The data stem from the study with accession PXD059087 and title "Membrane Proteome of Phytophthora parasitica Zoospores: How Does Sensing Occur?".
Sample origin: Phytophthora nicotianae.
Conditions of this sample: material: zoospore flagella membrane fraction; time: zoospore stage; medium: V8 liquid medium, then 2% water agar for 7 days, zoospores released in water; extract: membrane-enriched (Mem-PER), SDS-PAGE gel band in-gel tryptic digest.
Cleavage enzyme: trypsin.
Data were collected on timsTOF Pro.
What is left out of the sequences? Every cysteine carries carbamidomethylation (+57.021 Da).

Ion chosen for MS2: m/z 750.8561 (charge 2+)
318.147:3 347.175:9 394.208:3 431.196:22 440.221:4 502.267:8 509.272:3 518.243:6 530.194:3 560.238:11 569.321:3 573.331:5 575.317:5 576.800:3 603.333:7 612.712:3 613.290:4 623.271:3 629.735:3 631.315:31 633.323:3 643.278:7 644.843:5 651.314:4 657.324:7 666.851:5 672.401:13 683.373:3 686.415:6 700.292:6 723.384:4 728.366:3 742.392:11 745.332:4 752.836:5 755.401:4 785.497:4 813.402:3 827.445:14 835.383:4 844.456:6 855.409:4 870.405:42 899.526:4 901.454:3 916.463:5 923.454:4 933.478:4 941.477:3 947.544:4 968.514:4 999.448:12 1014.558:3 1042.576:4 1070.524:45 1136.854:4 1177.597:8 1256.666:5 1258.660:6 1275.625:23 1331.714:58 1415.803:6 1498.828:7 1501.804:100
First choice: AIM(+15.99)GLEPVNEPWE
Confidence: very strong, 99%
Modified residues: oxidation on M3 | Formula: C67H101N15O22S | Theoretical neutral mass: 1499.6966 Da | Error: +0.7 ppm | Matched intensity: 31% | Bond coverage: 6 of 12 | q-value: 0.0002
Peak assignments:
ion	m/z
y3	431.196
y4	560.238
y7	870.405
y8	999.448
b5	502.267
b6	631.315
b7	728.366
b8	827.445
b9	941.477
b10	1070.524
internal IM(+15.99)G	318.147